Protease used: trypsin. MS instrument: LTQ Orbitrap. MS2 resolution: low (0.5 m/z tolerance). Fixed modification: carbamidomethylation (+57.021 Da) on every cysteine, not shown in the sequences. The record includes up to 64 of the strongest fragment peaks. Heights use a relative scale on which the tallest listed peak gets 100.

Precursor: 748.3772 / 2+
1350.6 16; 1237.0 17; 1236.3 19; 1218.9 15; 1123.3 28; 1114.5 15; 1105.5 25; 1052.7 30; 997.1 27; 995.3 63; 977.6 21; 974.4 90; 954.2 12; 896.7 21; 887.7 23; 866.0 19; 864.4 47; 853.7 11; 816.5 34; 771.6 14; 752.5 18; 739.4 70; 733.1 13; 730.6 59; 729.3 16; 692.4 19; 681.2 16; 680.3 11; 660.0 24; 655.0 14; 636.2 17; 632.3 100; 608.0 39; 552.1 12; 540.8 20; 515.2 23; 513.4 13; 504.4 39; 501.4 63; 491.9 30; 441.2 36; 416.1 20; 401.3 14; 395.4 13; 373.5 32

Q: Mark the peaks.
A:
501.4: y5
632.3: y6 +M
816.5: y8 +AI
887.7: y9 +A
974.4: y10 +S
680.3: b7
864.4: b9 +AI
995.3: b10 +M
1123.3: b12 +GA
733.1: b8-H2O
1105.5: b12-H2O
373.5: y7²⁺ or y3
739.4: p-H2O²⁺

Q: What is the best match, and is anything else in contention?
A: DGSDFSAAIMGALLK (99%)